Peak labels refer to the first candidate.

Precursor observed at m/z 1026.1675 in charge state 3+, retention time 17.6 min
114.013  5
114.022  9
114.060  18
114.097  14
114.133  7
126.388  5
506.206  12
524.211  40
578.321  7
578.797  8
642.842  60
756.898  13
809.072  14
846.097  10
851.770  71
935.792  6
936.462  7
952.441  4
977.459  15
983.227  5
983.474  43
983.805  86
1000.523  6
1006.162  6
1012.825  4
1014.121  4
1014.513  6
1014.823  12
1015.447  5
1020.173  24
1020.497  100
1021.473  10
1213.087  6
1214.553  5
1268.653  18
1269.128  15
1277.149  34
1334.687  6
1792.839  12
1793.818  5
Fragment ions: 578.321 y9++ | 642.842 y10++ | 756.898 y12++ | 1277.149 y21++ | 935.792 y23+++ | 524.211 b5 | 1792.839 b16 | 506.206 b5-H2O | 952.441 b17-H2O++ | 1020.173 prec-H2O+++ | 1020.497 prec-NH3+++
Best candidate: EAAHDPQTVENTRDIDERGYEAIYRK - 60%
Observed mass: 3075.481 Da

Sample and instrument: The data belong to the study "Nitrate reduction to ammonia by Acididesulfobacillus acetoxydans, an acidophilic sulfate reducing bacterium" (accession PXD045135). The sample derives from Acididesulfobacillus acetoxydans. Recorded for this sample: strain: DSM 29876; material: cells; medium: anoxic basal medium with glycerol and yeast extract; time: mid-exponential phase; treatment: sulfate as electron acceptor (20 mM sulfate). Digested with trypsin. Acquired on Orbitrap Exploris 480 with HCD.